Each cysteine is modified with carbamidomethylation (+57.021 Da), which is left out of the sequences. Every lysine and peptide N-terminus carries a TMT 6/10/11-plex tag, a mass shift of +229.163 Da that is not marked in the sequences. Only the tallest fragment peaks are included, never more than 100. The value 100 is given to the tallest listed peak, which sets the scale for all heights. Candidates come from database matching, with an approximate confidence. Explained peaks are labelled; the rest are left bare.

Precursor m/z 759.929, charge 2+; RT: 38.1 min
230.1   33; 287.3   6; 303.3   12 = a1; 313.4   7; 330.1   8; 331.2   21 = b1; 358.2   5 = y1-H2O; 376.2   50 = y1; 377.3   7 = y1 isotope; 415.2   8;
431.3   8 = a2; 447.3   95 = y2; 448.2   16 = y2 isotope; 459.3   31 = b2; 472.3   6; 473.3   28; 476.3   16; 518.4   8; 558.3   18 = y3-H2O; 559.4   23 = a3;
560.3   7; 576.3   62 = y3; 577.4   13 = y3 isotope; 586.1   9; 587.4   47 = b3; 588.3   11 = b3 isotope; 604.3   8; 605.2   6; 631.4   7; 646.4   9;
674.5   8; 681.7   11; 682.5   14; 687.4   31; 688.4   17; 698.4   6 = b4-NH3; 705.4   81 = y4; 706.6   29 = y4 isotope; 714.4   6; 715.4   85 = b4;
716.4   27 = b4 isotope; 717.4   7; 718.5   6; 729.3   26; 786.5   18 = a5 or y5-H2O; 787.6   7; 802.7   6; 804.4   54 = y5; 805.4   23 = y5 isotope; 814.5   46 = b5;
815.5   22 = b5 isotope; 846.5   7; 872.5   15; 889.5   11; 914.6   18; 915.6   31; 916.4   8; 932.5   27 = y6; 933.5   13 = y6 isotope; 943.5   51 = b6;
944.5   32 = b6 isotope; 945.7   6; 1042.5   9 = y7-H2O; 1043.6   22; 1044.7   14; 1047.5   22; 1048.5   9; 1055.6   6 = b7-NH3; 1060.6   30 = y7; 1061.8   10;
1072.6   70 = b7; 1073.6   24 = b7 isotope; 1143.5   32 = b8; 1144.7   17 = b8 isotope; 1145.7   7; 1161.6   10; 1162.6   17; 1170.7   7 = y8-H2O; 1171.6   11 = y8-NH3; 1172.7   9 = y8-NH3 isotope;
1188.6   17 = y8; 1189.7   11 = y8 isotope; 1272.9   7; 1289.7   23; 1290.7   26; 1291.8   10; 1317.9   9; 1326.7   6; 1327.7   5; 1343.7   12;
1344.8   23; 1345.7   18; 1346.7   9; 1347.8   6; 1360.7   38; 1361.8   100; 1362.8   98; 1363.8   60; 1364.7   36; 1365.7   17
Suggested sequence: TQQQVEEAK
Confidence: almost certain, 99%
Theoretical neutral mass: 1517.8455 Da; Intensity explained: 54%; Bond coverage: 8 of 8; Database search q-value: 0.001; From protein: Band 7 domain-containing protein (PCAL00307_LOCUS4880, A0A7S3ZP35); Taxon: Pelagomonas calceolata; Precursor neutral mass: 1517.843 Da; Residues whose order the peaks leave open: none

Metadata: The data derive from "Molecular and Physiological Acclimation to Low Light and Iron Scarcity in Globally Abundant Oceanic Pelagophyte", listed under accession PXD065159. The sample derives from Pelagomonas calceolata. The sample: strain: CCMP1756; material: cells; medium: Aquil synthetic seawater; mixed conditions: iron replete, deplete and resupply at high and low light, day and night, plus pooled reference; fraction: 10. Peptides were produced with trypsin as the protease. Fragmentation: CID; instrument: LTQ Orbitrap Velos. Fragment m/z values are accurate only to about 0.5.